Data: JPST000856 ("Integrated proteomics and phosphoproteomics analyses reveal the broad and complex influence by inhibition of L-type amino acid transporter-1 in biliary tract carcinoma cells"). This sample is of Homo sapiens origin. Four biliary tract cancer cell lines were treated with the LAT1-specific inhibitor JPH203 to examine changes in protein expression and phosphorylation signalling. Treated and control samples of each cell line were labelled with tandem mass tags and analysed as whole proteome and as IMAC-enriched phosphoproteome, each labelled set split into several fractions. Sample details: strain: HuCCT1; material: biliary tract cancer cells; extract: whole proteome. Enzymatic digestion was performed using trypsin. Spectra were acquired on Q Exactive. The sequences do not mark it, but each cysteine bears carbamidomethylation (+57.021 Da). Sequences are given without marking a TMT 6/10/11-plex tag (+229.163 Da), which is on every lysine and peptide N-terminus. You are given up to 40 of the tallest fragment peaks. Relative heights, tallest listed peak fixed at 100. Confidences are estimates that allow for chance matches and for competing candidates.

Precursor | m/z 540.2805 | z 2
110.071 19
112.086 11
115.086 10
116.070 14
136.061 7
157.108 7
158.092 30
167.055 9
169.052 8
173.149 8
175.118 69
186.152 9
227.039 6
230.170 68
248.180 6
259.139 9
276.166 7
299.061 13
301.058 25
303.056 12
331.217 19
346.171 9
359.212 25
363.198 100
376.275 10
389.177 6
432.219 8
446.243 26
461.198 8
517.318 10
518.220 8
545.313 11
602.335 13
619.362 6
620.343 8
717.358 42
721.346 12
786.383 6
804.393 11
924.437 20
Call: ESVGN[Deamidated]STR 99%
Modified residues: deamidation on N5
Calculated monoisotopic mass: 1078.5458 Da
Mass error: +0.6 ppm
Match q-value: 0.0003
Protein's organism: Homo sapiens
Residues the ladder does not order: none
Annotation: 175.118 = y1, 276.166 = y2, 363.198 = y3, 721.346 = y7, 359.212 = b1, 446.243 = b2, 545.313 = b3, 602.335 = b4, 717.358 = b5, 804.393 = b6, 157.108 = y1-H2O, 158.092 = y1-NH3, 259.139 = y2-NH3, 346.171 = y3-NH3, 461.198 = y4-NH3, 518.220 = y5-NH3, 786.383 = b6-H2O, 331.217 = a1, 517.318 = a3, 112.086 = R-NH3 immonium, 230.170 = cleaved tag